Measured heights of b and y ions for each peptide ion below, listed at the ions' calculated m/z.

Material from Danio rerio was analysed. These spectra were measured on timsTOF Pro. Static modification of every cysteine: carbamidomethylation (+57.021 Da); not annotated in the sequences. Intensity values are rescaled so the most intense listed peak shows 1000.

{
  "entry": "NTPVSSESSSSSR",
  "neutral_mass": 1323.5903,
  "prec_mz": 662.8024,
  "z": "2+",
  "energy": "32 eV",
  "peaks": {"216.098": [859, "b2"],"349.183": [531, "y3"],"412.219": [953, "b4"],"436.215": [891, "y4"],"499.251": [156, "b5"],"523.247": [312, "y5"],"586.283": [516, "b6"],"610.279": [641, "y6"],"715.326": [141, "b7"],"739.322": [172, "y7"],"826.354": [953, "y8"],"913.386": [1000, "y9"],"1012.454": [375, "y10"],"1109.507": [344, "y11"]}
}

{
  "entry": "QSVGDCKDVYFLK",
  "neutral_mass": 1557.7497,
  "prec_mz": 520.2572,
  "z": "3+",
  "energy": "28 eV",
  "peaks": {"260.197": [958, "y2"],"372.188": [653, "b4"],"407.265": [486, "y3"],"487.215": [764, "b5"],"536.778": [278, "y8²⁺"],"570.329": [694, "y4"],"594.292": [306, "y9²⁺"],"669.397": [764, "y5"],"672.337": [1000, "y11²⁺"],"706.829": [500, "b12²⁺"],"715.853": [444, "y12²⁺"],"784.424": [389, "y6"],"989.436": [889, "b9"],"1072.550": [708, "y8"],"1430.698": [125, "y12"]}
}

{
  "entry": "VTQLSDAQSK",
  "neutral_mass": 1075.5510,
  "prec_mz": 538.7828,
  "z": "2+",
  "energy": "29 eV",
  "peaks": {"329.182": [158, "b3"],"362.203": [649, "y3"],"433.241": [807, "y4"],"442.266": [1000, "b4"],"548.267": [491, "y5"],"635.299": [544, "y6"],"748.384": [667, "y7"],"876.442": [509, "y8"]}
}

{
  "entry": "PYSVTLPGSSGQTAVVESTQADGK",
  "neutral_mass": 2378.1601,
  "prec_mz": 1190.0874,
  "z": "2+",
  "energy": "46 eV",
  "peaks": {"204.134": [179, "y2"],"261.123": [179, "b2"],"319.161": [366, "y3"],"348.155": [480, "b3"],"390.198": [171, "y4"],"447.224": [447, "b4"],"518.257": [187, "y5"],"548.271": [374, "b5"],"619.305": [268, "y6"],"661.356": [1000, "b6"],"706.337": [73, "y7"],"758.408": [439, "b7"],"815.430": [285, "b8"],"835.379": [187, "y8"],"902.462": [171, "b9"],"934.448": [187, "y9"],"989.494": [374, "b10"],"1033.516": [187, "y10"],"1205.601": [81, "y12"],"1346.659": [73, "b14"],"1445.727": [179, "b15"]}
}

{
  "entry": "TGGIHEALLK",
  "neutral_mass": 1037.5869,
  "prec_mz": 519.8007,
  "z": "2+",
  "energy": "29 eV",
  "peaks": {"216.098": [101, "b3"],"260.197": [79, "y2"],"329.182": [92, "b4"],"373.281": [85, "y3"],"444.318": [78, "y4"],"466.241": [72, "b5"],"573.361": [321, "y5"],"595.283": [469, "b6"],"666.321": [1000, "b7"],"710.420": [969, "y6"],"779.405": [911, "b8"],"823.504": [123, "y7"],"880.525": [193, "y8"],"892.489": [187, "b9"],"937.547": [191, "y9"]}
}

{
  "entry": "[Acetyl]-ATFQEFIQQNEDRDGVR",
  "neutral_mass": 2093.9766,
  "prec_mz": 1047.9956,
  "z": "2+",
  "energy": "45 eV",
  "peaks": {"331.209": [672, "y3"],"362.171": [672, "b3"],"490.230": [896, "b4"],"602.337": [1000, "y5"],"619.272": [500, "b5"],"717.364": [207, "y6"],"766.341": [707, "b6"],"879.425": [672, "b7"],"1249.585": [276, "b10"]}
}

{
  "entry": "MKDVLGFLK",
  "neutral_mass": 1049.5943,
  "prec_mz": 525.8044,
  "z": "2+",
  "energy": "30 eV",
  "peaks": {"260.197": [944, "y2"],"375.170": [1000, "b3"],"464.287": [389, "y4"],"474.238": [722, "b4"],"577.371": [704, "y5"],"587.322": [667, "b5"],"644.344": [426, "b6"],"676.439": [352, "y6"],"791.412": [167, "b7"],"791.466": [759, "y7"],"919.561": [185, "y8"]}
}

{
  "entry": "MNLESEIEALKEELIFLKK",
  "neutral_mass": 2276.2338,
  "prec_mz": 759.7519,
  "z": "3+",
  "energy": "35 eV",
  "peaks": {"246.091": [1000, "b2"],"275.208": [1000, "y2"],"359.175": [240, "b3"],"388.292": [433, "y3"],"488.217": [87, "b4"],"535.360": [240, "y4"],"574.358": [269, "y9²⁺"],"575.249": [231, "b5"],"648.444": [586, "y5"],"666.419": [240, "y11²⁺"],"704.292": [231, "b6"],"730.940": [87, "y12²⁺"],"761.528": [289, "y6"],"787.482": [471, "y13²⁺"],"817.376": [279, "b7"],"852.003": [433, "y14²⁺"],"890.571": [125, "y7"],"895.519": [577, "y15²⁺"],"960.040": [596, "y16²⁺"],"1016.582": [87, "y17²⁺"],"1019.614": [183, "y8"],"1073.604": [519, "y18²⁺"],"1147.708": [375, "y9"],"1260.793": [202, "y10"]}
}

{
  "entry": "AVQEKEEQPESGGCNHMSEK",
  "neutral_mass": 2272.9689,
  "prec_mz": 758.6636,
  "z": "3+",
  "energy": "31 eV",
  "peaks": {"299.171": [273, "b3"],"363.187": [384, "y3"],"428.214": [263, "b4"],"471.730": [959, "b8²⁺"],"481.695": [384, "y8²⁺"],"494.228": [101, "y4"],"510.205": [192, "y9²⁺"],"520.256": [384, "b9²⁺"],"553.721": [586, "y10²⁺"],"556.309": [525, "b5"],"628.294": [424, "b11²⁺"],"631.287": [394, "y5"],"666.769": [263, "y12²⁺"],"685.315": [313, "b13²⁺"],"685.352": [212, "b6"],"730.798": [333, "y13²⁺"],"745.330": [404, "y6"],"765.330": [202, "b14²⁺"],"814.394": [384, "b7"],"859.841": [414, "y15²⁺"],"905.360": [91, "y7"],"923.888": [404, "y16²⁺"],"942.453": [505, "b8"],"956.402": [404, "b17²⁺"],"962.382": [111, "y8"],"988.410": [323, "y17²⁺"],"1019.403": [333, "y9"],"1052.439": [1000, "y18²⁺"],"1064.439": [91, "b19²⁺"],"1101.973": [222, "y19²⁺"],"1106.435": [242, "y10"],"1235.478": [121, "y11"]}
}

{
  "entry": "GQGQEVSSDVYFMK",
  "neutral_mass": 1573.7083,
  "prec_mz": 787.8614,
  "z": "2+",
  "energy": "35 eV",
  "peaks": {"243.109": [717, "b3"],"278.153": [500, "y2"],"371.167": [367, "b4"],"425.222": [408, "y3"],"500.210": [700, "b5"],"588.285": [700, "y4"],"599.278": [333, "b6"],"686.310": [350, "b7"],"687.353": [75, "y5"],"773.342": [192, "b8"],"802.380": [75, "y6"],"888.369": [308, "b9"],"889.412": [267, "y7"],"976.444": [1000, "y8"],"987.438": [208, "b10"],"1075.513": [533, "y9"],"1150.501": [192, "b11"],"1204.555": [92, "y10"],"1297.570": [75, "b12"],"1389.635": [75, "y12"]}
}

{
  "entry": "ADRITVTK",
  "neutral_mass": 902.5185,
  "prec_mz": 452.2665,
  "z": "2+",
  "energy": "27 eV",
  "peaks": {"248.160": [113, "y2"],"343.172": [377, "b3"],"347.229": [47, "y3"],"448.277": [58, "y4"],"456.257": [189, "b4"],"557.304": [1000, "b5"],"561.361": [57, "y5"],"656.373": [955, "b6"],"717.462": [30, "y6"],"757.420": [418, "b7"],"832.489": [49, "y7"]}
}

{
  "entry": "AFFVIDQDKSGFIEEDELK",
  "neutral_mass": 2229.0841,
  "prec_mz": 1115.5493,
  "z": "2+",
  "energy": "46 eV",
  "peaks": {"260.197": [415, "y2"],"366.181": [988, "b3"],"389.239": [646, "y3"],"465.250": [1000, "b4"],"504.266": [841, "y4"],"578.334": [244, "b5"],"633.309": [317, "y5"],"693.361": [293, "b6"],"762.352": [342, "y6"],"821.419": [708, "b7"],"875.436": [110, "y7"],"936.446": [524, "b8"],"1064.541": [244, "b9"],"1079.526": [244, "y9"],"1166.558": [110, "y10"],"1208.595": [146, "b11"]}
}